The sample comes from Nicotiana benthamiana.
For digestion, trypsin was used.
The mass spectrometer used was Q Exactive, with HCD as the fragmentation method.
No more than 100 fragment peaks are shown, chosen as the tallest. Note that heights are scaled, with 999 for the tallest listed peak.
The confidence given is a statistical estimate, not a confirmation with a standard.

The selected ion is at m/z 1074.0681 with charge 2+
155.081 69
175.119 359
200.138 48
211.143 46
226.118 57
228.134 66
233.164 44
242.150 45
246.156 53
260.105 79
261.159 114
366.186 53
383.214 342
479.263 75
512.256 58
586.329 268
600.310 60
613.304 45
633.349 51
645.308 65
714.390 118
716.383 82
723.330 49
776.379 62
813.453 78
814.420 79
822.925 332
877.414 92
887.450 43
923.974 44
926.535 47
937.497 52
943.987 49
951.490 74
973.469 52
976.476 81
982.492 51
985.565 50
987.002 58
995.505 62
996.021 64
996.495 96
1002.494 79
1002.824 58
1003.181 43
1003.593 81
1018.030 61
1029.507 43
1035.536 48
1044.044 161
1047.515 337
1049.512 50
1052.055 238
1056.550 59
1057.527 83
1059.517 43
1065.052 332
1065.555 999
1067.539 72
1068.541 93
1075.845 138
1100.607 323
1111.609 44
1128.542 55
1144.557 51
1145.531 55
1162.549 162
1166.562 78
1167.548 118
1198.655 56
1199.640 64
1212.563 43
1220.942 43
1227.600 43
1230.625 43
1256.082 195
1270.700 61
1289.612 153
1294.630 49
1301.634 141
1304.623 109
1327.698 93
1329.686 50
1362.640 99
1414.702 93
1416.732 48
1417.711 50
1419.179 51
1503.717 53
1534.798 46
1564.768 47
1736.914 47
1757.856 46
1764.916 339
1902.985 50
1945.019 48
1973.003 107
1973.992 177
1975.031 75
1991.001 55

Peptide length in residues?
Number of residues: 18.

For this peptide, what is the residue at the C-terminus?
Residue: arginine (R).

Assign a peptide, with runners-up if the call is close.
IFLENVIRDAVTYTEHAR 99%

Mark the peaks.
175.119 (y1), 246.156 (y2), 383.214 (y3), 512.256 (y4), 613.304 (y5), 877.414 (y7), 976.476 (y8), 1047.515 (y9), 1162.549 (y10), 822.925 (y14++), 887.450 (y15++), 943.987 (y16++), 261.159 (b2), 1100.607 (b9), 586.329 (b10++), 1270.700 (b11), 1764.916 (b15), 951.490 (b16++), 1973.003 (b17), 987.002 (b17++), 366.186 (y3-NH3), 1029.507 (y9-H2O), 1145.531 (y10-NH3), 1301.634 (y11-NH3), 1414.702 (y12-NH3), 814.420 (y14-NH3++), 600.310 (b5-NH3), 233.164 (a2), 1736.914 (a15), 1945.019 (a17), 1065.052 (parent-H2O++), 1065.555 (parent-NH3++), 1973.992 (b17 M+1)

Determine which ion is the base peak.
m/z 1065.555 is identified as parent-NH3++, representing the whole peptide after loss of ammonia.

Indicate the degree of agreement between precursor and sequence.
The expected m/z is 1074.0658, making the error +2.1 ppm.

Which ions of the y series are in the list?
y1, y2, y3, y4, y5, y7, y8, y9, y10, y14, y15 and y16.

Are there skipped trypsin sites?
Missed cleavages: 1; C-terminal to R8.